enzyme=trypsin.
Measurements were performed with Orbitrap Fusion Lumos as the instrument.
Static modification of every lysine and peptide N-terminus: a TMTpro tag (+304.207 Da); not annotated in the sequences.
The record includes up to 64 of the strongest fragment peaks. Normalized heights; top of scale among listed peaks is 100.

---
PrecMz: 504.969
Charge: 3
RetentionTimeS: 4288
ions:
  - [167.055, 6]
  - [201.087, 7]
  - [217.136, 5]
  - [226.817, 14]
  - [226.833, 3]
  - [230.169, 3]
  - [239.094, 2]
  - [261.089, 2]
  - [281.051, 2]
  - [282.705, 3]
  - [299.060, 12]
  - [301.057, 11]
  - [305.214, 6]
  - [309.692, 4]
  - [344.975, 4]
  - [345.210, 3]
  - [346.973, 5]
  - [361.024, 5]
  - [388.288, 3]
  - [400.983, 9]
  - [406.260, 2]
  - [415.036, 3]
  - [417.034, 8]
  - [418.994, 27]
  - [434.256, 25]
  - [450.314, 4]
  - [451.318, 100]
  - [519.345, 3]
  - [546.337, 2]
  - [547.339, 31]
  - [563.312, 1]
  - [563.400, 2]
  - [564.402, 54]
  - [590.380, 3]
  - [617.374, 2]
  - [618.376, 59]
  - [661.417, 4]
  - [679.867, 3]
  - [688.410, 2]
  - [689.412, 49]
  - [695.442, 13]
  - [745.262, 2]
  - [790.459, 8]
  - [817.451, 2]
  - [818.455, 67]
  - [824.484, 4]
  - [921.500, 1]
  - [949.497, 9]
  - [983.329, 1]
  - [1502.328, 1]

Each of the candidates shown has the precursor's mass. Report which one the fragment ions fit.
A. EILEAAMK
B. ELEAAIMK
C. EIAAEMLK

Best fit: C

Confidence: secure, 99%
Labelled peaks: 451.318 = y1, 818.455 = b5, 618.376 = b3, 564.402 = y2, 689.412 = b4, 547.339 = b2, 434.256 = b1, 695.442 = y3, 949.497 = b6, 790.459 = a5, 201.087 = int(AE), 305.214 = tag ion, 661.417 = a4, 824.484 = y4, 282.705 = y2 2+, 519.345 = a2, 590.380 = a3, 406.260 = a1, 261.089 = int(EM), 921.500 = a6